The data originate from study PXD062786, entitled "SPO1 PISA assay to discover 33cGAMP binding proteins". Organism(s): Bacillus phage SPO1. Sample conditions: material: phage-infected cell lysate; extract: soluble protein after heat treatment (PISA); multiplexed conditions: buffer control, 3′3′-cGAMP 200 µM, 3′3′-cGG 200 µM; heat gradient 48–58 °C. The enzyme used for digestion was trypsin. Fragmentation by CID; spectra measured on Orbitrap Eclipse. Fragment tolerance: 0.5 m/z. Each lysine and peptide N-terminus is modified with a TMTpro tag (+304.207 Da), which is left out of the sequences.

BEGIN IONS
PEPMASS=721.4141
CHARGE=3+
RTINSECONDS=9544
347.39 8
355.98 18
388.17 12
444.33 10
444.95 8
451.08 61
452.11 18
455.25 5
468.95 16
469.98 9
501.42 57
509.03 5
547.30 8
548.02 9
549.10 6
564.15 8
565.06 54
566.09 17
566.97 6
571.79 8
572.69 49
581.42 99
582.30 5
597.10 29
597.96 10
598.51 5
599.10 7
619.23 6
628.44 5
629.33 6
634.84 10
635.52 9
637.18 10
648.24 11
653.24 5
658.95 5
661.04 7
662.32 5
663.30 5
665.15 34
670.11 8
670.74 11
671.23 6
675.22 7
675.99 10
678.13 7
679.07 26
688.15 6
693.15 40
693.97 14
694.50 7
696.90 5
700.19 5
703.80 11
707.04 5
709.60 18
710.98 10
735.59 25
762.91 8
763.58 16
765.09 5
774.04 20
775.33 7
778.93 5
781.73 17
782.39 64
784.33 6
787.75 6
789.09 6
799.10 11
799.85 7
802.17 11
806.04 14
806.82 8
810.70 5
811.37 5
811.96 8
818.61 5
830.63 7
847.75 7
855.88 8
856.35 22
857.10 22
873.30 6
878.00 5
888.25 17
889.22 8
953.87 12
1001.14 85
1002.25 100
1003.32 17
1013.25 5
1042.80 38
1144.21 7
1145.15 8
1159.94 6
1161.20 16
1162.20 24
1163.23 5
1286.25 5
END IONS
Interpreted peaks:
  451.08 y1
  565.06 y2
  693.15 y3
  581.42 y7^2
  661.04 b3
  888.25 b5
  501.42 b6^2
  799.10 b11^2
  856.35 b12^2
  452.11 y1 13C
  566.09 y2 13C
  693.97 y3 13C
  889.22 b5 13C
Assignment: NIELNIPEELQNK
Probability correct: 0.99
Modified residues: only the fixed ones
Chemical formula: C83[13C]14H162N20[15N]4O30
Calculated monoisotopic mass: 2161.2240 Da
Precursor mass error: -1.6 ppm
Residues whose order the peaks leave open: N1-E3, L4-N5, P7-L10